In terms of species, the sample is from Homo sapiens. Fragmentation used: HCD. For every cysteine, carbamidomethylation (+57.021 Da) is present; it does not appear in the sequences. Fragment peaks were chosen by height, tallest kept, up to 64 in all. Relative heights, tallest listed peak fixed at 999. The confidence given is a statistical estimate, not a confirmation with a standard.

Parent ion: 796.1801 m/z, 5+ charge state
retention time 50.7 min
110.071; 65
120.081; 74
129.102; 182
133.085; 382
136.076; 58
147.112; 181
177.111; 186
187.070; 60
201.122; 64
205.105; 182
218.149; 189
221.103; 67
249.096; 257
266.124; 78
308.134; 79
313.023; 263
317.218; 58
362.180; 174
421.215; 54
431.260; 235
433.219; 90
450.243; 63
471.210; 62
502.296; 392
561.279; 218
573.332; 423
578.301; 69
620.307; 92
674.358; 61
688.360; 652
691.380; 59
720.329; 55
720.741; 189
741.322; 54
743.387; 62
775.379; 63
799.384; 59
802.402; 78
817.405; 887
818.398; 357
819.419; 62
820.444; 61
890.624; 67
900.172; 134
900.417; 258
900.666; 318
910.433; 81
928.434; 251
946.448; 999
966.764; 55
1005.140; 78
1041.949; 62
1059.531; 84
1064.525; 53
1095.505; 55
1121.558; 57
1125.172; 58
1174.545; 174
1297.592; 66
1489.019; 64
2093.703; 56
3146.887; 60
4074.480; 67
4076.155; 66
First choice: (+42.01)-M(+15.99)MKNKQDSLQEYLERQHLAQLCDIEEDAANVAK [50%] / (+42.01)-MM(+15.99)KNKQDSLQEYLERQHLAQLCDIEEDAANVAK [40%]
Localization is not certain.
Neutral mass: 3975.864 Da
Explained peaks, taking the likeliest candidate:
* 147.112 = y1
* 218.149 = y2
* 317.218 = y3
* 431.260 = y4
* 502.296 = y5
* 573.332 = y6
* 688.360 = y7
* 817.405 = y8
* 946.448 = y9
* 1059.531 = y10
* 1174.545 = y11
* 129.102 = y1-H2O
* 201.122 = y2-NH3
* 799.384 = y8-H2O
* 928.434 = y9-H2O
* 187.070 = internal DA
* 266.124 = internal QH
* 450.243 = internal QHLA
* 110.071 = immonium H
* 136.076 = immonium Y